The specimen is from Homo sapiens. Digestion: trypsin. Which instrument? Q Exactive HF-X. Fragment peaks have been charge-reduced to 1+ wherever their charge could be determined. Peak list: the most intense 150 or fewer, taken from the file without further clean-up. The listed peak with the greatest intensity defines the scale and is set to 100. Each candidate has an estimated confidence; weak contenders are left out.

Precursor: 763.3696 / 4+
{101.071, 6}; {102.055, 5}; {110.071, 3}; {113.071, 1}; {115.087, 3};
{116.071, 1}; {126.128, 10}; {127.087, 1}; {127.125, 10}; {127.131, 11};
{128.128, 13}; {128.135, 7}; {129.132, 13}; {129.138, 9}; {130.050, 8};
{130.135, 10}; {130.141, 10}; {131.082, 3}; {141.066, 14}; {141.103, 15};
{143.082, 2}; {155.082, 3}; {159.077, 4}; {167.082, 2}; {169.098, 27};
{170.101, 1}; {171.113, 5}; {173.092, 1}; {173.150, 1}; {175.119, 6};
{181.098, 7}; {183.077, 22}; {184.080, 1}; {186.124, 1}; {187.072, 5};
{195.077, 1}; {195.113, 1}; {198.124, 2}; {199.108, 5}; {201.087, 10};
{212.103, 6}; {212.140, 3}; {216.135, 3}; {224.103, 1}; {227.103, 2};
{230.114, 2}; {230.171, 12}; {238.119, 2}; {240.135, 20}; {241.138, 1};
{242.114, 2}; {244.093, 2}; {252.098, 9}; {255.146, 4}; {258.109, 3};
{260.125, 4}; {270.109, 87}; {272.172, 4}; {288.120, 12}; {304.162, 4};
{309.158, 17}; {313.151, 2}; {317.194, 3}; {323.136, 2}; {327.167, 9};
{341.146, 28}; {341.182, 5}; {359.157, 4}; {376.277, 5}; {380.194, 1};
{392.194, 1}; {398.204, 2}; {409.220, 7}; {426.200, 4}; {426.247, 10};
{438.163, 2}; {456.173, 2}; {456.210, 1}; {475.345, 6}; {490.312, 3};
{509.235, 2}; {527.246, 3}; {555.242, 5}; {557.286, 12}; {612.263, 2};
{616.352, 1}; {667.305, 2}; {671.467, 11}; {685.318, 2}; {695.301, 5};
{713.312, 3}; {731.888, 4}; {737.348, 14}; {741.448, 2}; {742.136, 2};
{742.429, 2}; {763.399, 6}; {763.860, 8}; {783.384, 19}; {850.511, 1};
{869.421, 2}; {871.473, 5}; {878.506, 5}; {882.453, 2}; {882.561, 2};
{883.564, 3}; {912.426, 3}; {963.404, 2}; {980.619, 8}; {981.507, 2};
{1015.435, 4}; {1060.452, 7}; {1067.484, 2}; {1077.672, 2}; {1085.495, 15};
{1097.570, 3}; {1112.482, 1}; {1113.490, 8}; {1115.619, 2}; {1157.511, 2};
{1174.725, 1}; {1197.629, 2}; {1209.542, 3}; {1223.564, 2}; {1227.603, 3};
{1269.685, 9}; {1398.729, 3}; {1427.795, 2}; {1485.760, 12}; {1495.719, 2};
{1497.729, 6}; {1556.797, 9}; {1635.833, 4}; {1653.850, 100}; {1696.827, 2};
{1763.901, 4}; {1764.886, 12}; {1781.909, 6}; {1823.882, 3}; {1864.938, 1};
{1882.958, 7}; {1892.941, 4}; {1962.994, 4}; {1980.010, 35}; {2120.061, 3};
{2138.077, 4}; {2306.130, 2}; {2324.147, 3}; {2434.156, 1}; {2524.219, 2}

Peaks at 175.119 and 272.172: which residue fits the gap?
The spacing comes out at 97.053. That corresponds to proline (P), residue mass 97.053.

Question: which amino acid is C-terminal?
R = arginine.

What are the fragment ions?
y1 +R (175.119) | y2 +P (272.172) | y4 +PG (426.247) | y5 +M (557.286) | y7 +PE (783.384) | y7++ (392.194) | y8 +E (912.426) | y9 +K[+229.1629] (1269.685) | y10 +E (1398.729) | y11 +S (1485.760) | y12 +A (1556.797) | y13 +P (1653.850) | y14 +Q (1781.909) | y15 +T (1882.958) | y16 +P (1980.010) | y18 +GT (2138.077) | y20 +GE (2324.147) | y22 +AE (2524.219) | b2 +[+42.0106]-SA (201.087) | b3 +S (288.120) | b4 +A (359.157) | b5 +P (456.210) | b6 +A (527.246) | y2-NH3 (255.146) | y4-NH3 (409.220) | y13-H2O (1635.833) | y14-H2O (1763.901) | y14-NH3 (1764.886) | y14-H2O++ (882.453) | y15-H2O (1864.938) | y16-NH3 (1962.994) | y16-H2O++ (981.507) | y18-H2O (2120.061) | y20-H2O (2306.130) | b2-H2O (183.077) | b3-H2O (270.109) | b4-H2O (341.146) | b6-H2O (509.235) | a1 (102.055) | a2 (173.092) | a3 (260.125) | int(AA-CO) (115.087) | int(PG-CO) (127.087) | int(AS-CO) (131.082) | int(AS-H2O) (141.066) | int(AP-CO) (141.103) | int(AA) (143.082) | int(PG) (155.082) | int(AS) (159.077) | int(AP) (169.098) | int(TP-CO) (171.113) | int(TP-H2O) (181.098) | int(EG) (187.072) | int(TP) (199.108) | int(TQ-H2O) (212.103) | int(EP) (227.103) | int(TQ) (230.114) | int(APA) (240.135) | int(GEG) (244.093) | int(AEG) (258.109) | int(PTQ-H2O) (309.158) | int(PTQ) (327.167) | int(TQPA) (398.204) | int(PAAEG) (426.200) | int(PAAEGE) (555.242) | int(EK[+229.1629]E) (616.352) | int(PASEK[+229.1629]) (742.429) | int(PASEK[+229.1629]E) (871.473) | immonium Q (101.071) | whole tag (230.171) | tag reporter (126.128) | tag reporter (127.125) | tag reporter (127.131) | tag reporter (128.128) | tag reporter (128.135) | tag reporter (129.132) | tag reporter (129.138) | tag reporter (130.135) | tag reporter (130.141) | int(AP) 13C (170.101) | b2-H2O 13C (184.080) | int(APA) 13C (241.138)

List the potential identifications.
{"[+42.0106]-SASAPAAEGEGTPTQPASEK[+229.1629]EPEMPGPR": "confident, 99%"}